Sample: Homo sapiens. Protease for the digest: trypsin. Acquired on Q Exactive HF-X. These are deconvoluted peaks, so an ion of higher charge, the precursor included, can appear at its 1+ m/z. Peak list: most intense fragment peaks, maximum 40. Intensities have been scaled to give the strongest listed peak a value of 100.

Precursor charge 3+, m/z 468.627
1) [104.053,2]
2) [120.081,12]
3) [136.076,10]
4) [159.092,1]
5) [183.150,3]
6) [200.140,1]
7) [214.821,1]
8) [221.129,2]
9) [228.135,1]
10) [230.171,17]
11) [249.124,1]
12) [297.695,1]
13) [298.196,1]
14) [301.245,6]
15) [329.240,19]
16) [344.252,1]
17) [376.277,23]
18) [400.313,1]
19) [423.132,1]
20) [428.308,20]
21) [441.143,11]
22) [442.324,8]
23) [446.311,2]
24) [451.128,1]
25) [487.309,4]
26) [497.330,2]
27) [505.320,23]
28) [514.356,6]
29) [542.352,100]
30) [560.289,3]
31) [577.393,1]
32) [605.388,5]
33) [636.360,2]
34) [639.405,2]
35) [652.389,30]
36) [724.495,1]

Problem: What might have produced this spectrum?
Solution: (+229.16)-VVNPLFEK(+229.16), probability 0.99

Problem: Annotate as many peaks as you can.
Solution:
| m/z | ion |
|---|---|
| 542.352 | b3 |
| 652.389 | y3 |
| 505.320 | y2 |
| 376.277 | y1 |
| 428.308 | b2 |
| 329.240 | b1 |
| 230.171 | cleaved tag |
| 120.081 | imm(F) |
| 301.245 | a1 |
| 514.356 | a3 |
| 487.309 | y2-H2O |
| 639.405 | b4 |
| 400.313 | a2 |

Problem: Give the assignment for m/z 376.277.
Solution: m/z 376.277 is identified as y1, representing the last residue (K), charge 1+.

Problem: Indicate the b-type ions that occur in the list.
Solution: b1, b2, b3 and b4.

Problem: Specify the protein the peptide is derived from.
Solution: Large ribosomal subunit protein eL8 (RPL7A, P62424), residues 27 to 34.

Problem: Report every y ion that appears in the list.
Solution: y1, y2 and y3.